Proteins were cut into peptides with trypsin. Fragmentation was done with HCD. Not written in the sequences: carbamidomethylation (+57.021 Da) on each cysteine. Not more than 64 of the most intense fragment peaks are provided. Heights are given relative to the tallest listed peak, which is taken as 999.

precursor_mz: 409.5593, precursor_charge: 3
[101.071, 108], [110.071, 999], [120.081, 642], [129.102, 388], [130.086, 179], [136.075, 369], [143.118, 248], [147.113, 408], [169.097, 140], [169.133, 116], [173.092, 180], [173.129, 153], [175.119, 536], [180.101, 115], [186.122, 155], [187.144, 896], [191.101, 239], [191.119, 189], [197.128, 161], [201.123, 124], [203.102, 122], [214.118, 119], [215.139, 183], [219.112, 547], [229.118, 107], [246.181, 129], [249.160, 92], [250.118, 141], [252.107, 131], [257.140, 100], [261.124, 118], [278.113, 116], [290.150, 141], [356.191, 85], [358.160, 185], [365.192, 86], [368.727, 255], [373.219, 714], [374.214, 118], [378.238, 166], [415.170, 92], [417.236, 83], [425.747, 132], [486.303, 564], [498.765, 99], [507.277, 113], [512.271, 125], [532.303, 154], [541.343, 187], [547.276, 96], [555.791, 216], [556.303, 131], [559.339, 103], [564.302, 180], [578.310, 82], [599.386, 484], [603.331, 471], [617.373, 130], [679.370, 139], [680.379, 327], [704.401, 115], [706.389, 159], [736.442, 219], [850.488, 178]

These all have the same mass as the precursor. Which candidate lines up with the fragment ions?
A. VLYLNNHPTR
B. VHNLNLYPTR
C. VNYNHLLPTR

It is C, VNYNHLLPTR. Totals of matched b and y ions: 3 for A, 4 for B and 11 for C.

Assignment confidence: 99%
Ions assigned: 110.071 is imm(H), 136.075 is imm(Y), 175.119 is y1, 186.122 is a2, 214.118 is b2, 356.191 is y3-NH3, 365.192 is int. NHL, 368.727 is y6++, 373.219 is y3, 415.170 is int. YNH, 417.236 is y7-NH3++, 425.747 is y7++, 486.303 is y4, 498.765 is y8-NH3++, 507.277 is y8++, 555.791 is y9-NH3++, 564.302 is y9++, 599.386 is y5, 736.442 is y6, 850.488 is y7